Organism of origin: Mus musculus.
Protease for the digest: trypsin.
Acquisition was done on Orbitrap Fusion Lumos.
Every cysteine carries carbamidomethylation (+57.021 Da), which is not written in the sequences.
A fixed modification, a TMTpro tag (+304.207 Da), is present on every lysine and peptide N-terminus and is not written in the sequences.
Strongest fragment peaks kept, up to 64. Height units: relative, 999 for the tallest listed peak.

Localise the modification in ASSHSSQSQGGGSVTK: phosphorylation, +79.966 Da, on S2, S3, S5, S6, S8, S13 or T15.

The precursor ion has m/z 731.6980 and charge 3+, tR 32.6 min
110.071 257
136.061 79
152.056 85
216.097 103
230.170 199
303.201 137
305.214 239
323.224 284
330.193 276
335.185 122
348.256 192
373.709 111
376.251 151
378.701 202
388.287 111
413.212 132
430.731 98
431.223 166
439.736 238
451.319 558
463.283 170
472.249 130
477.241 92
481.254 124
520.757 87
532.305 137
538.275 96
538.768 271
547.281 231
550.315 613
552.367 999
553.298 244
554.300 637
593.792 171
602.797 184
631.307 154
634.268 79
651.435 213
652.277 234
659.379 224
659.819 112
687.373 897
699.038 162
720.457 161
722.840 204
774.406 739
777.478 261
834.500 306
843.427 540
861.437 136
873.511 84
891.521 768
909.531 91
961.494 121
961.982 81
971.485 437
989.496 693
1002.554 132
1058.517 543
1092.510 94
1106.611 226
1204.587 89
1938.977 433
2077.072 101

The modified residue is S13: ASSHSSQSQGGGS(+79.97)VTK. The ion evidence from y2+ at 552.367 and y3+ at 651.435 matches a modified S13 and not a modification on T15. Ion(s) b8++ at 538.768, b10++ at 631.307 and b11++ at 659.819: match for S13, no match for S8. b8++ at 538.768, b9++ at 602.797 and b7+ at 989.496 will fit S13 but will not fit S6.

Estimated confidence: very high
Fragment assignments:
451.32,y1+
552.37,y2+
651.44,y3+
376.25,b1+
463.28,b2+
550.32,b3+
687.37,b4+
774.41,b5+
861.44,b6+
431.22,b6++
989.50,b7+
538.77,b8++
1204.59,b9+
602.80,b9++
631.31,b10++
659.82,b11++
720.46,y4-H3PO4+
777.48,y5-H3PO4+
834.50,y6-H3PO4+
891.52,y7-H3PO4+
1106.61,y9-H3PO4+
532.31,b3-H2O+
335.19,b4-H2O++
378.70,b5-H2O++
843.43,b6-H2O+
971.49,b7-H2O+
1058.52,b8-H2O+
593.79,b9-H2O++
722.84,b13-H3PO4++
348.26,a1+
659.38,a4+
699.04,p-H3PO4+++
216.10,int SQ
110.07,H immonium
305.21,tag ion